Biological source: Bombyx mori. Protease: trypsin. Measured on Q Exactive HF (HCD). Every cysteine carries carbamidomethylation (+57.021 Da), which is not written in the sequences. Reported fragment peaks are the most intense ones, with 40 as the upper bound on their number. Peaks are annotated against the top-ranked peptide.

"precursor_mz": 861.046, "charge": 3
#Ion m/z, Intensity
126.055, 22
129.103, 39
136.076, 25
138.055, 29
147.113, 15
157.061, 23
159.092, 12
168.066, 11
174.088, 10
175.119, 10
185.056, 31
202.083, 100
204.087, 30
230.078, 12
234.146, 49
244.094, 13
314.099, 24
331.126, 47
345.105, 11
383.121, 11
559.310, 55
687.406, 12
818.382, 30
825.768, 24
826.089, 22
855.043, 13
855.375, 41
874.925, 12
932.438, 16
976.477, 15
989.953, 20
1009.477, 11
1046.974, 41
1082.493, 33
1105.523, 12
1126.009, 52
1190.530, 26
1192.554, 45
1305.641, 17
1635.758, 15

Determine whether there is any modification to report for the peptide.
Negative.

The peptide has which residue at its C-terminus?
K, lysine.

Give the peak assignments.
147.11 y1+ +K, 234.15 y2+ +S, 559.31 y5+ +PLD, 687.41 y6+ +K, 976.48 y8+ +CE, 1105.52 y9+ +E, 1192.55 y10+ +S, 1305.64 y11+ +I, 1635.76 y14+ +SNE, 818.38 y14++, 874.93 y15++ +I, 932.44 y16++ +D, 989.95 y17++ +D, 1046.97 y18++ +N, 1082.49 y19++ +A, 1126.01 y20++ +S, 1190.53 y21++ +E, 202.08 b2+ +SN, 331.13 b3+ +E, 129.10 y1-H2O+, 185.06 b2-NH3+, 314.10 b3-NH3+, 174.09 a2+, 855.04 prec-H2O+++, 855.38 prec-NH3+++, 230.08 ND internal, 244.09 NE internal, 345.11 NDD internal

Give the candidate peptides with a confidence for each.
SNESANDDISNEISECEKPLDSK
ID confidence: 99%